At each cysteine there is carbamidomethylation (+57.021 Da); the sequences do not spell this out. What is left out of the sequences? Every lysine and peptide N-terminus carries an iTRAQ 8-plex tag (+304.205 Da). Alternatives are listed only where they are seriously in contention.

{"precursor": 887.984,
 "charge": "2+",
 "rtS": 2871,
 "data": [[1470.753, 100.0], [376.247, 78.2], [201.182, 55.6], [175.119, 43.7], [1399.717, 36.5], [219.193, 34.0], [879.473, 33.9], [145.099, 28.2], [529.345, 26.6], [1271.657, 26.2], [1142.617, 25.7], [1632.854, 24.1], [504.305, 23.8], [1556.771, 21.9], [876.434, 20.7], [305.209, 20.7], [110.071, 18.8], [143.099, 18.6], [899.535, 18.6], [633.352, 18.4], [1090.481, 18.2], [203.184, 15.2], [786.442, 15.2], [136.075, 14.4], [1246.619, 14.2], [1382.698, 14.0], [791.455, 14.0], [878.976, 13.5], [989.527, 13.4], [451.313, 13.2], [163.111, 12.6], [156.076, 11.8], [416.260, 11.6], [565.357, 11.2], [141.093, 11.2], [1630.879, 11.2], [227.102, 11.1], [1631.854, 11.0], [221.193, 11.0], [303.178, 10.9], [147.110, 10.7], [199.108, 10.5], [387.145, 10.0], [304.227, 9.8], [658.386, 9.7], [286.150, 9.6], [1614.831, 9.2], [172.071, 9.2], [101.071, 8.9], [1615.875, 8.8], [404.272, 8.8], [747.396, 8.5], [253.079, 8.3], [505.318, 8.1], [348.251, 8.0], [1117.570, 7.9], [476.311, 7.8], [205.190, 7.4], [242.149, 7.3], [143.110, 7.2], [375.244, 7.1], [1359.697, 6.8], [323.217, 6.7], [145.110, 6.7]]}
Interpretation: AQENELQELLQR - possible, 60% or AQENEIQELLQR - possible, 40%
Neutral mass: 1773.953 Da
Fragment matches under the best match:
immonium Q	101.07
y1	175.12
LQ internal	242.15
y2-NH3	286.15
y2	303.18
a1	348.25
b1	376.25
y3	416.26
a2	476.31
b2	504.31
y4	529.35
b3	633.35
y5	658.39
b4	747.40
y6	786.44
b5	876.43
precursor-H2O++	878.98
precursor-NH3++	879.47
y7	899.54
b6	989.53
b7	1117.57
y9	1142.62
b8	1246.62
y10	1271.66
b9	1359.70
y11-NH3	1382.70
y11	1399.72

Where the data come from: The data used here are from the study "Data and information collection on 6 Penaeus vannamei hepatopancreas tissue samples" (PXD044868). Sample origin: Penaeus vannamei. Sample details: material: hepatopancreas; treatment: white spot syndrome virus infection; time: 12 h post infection. Proteins were subjected to digestion with trypsin. Instrument = Q Exactive HF.